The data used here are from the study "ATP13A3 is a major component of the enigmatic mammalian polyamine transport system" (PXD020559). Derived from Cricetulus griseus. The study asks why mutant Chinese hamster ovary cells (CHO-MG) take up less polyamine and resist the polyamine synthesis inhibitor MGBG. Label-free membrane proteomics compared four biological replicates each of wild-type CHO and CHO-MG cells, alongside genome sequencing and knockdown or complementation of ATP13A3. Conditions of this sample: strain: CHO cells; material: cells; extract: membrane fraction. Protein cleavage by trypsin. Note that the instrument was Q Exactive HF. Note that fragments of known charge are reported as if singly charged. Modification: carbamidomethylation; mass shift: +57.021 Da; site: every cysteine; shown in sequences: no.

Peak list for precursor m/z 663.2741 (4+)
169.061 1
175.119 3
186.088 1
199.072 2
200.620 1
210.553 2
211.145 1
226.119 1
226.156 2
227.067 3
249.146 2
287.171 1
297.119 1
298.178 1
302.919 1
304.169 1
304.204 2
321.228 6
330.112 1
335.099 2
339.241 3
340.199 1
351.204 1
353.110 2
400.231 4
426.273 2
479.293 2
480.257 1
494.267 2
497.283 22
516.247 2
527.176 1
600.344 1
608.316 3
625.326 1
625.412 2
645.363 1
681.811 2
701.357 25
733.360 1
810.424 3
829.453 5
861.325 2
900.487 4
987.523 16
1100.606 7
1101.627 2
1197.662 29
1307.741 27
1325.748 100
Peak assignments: y1+ 175.119, y3+ 400.231, y3++ 200.620, y4+ 497.283, y4++ 249.146, y7+ 810.424, y12++ 681.811, y4-NH3+ 480.257, y5-NH3+ 608.316, b2-H2O+ 227.067, b5-H2O+ 527.176
Best hit: EDGNEEDKENQGDETQGQQPPQR + a sodium ion in place of a proton (+21.982 Da) (site open) 40% or none of these 60%
Neutral mass: 2649.067 Da